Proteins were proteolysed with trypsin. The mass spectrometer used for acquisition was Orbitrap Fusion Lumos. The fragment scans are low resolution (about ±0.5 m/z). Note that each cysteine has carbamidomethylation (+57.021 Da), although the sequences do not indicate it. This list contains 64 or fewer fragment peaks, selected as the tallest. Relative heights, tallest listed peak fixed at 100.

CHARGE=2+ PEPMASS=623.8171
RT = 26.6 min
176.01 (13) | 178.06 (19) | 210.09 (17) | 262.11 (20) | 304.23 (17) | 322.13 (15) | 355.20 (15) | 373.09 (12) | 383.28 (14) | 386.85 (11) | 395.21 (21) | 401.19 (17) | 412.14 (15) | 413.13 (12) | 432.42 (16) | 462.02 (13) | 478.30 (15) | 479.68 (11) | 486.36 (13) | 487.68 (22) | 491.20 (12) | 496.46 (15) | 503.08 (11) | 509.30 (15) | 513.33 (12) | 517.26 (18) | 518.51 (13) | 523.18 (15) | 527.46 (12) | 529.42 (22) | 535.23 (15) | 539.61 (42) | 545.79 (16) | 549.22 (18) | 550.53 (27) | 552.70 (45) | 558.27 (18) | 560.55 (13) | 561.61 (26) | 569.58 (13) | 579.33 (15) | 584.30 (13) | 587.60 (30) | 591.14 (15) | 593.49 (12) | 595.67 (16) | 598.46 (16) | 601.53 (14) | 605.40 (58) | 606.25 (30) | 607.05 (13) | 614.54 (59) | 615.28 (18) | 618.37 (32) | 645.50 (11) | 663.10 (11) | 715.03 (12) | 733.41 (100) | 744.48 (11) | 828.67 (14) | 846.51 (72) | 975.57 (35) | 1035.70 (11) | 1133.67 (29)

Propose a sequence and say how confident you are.
LGTEIDGESVAR
Est. probability: 99%
Alternatives: n/a

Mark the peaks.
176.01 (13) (?) | 178.06 (19) (?) | 210.09 (17) (?) | 262.11 (20) (?) | 304.23 (17) (?) | 322.13 (15) (?) | 355.20 (15) (?) | 373.09 (12) (?) | 383.28 (14) (b4-18) | 386.85 (11) (?) | 395.21 (21) (?) | 401.19 (17) (b4) | 412.14 (15) (?) | 413.13 (12) (?) | 432.42 (16) (y4) | 462.02 (13) (?) | 478.30 (15) (?) | 479.68 (11) (?) | 486.36 (13) (a5) | 487.68 (22) (?) | 491.20 (12) (?) | 496.46 (15) (?) | 503.08 (11) (?) | 509.30 (15) (?) | 513.33 (12) (?) | 517.26 (18) (?) | 518.51 (13) (?) | 523.18 (15) (?) | 527.46 (12) (?) | 529.42 (22) (?) | 535.23 (15) (?) | 539.61 (42) (?) | 545.79 (16) (?) | 549.22 (18) (?) | 550.53 (27) (?) | 552.70 (45) (?) | 558.27 (18) (?) | 560.55 (13) (?) | 561.61 (26) (?) | 569.58 (13) (?) | 579.33 (15) (?) | 584.30 (13) (?) | 587.60 (30) (?) | 591.14 (15) (?) | 593.49 (12) (?) | 595.67 (16) (?) | 598.46 (16) (?) | 601.53 (14) (?) | 605.40 (58) (?) | 606.25 (30) (?) | 607.05 (13) (?) | 614.54 (59) (parent-18^2+) | 615.28 (18) (?) | 618.37 (32) (y6) | 645.50 (11) (?) | 663.10 (11) (?) | 715.03 (12) (?) | 733.41 (100) (y7) | 744.48 (11) (?) | 828.67 (14) (?) | 846.51 (72) (y8) | 975.57 (35) (y9) | 1035.70 (11) (?) | 1133.67 (29) (y11)

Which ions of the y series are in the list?
y4, y6, y7, y8, y9 and y11.